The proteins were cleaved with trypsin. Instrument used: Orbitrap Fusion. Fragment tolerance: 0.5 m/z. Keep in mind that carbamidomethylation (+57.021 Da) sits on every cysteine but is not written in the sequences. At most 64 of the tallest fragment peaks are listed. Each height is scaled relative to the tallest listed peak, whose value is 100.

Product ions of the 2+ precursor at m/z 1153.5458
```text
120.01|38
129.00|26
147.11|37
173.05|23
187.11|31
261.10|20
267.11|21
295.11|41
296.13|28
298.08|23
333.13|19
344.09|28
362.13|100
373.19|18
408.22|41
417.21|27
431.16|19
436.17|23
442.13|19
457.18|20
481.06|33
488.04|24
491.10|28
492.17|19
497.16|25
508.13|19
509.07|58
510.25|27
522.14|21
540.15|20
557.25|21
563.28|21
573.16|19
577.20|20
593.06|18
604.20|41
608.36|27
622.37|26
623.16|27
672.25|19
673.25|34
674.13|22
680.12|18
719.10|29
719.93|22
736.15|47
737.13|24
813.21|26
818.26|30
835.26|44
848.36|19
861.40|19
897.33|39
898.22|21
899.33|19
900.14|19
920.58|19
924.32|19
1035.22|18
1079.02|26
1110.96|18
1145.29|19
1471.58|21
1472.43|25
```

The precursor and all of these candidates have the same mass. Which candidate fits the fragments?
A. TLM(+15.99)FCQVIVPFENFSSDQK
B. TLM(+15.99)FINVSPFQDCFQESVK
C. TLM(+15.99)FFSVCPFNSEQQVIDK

Select B (TLM(+15.99)FINVSPFQDCFQESVK).

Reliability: firm
Identified fragments: 362.13 b3; 509.07 b4; 736.15 b6 or y12(2+); 835.26 b7; 604.20 b5-H2O; 897.33 y7; 120.01 imm. F; 147.11 y1; 481.06 a4; 187.11 a2; 818.26 b7-NH3; 719.10 b6-NH3; 344.09 b3-H2O; 491.10 b4-H2O; 129.00 y1-H2O; 622.37 b5; 1471.58 y12; 898.22 y7+i; 573.16 y5-NH3; 333.13 y3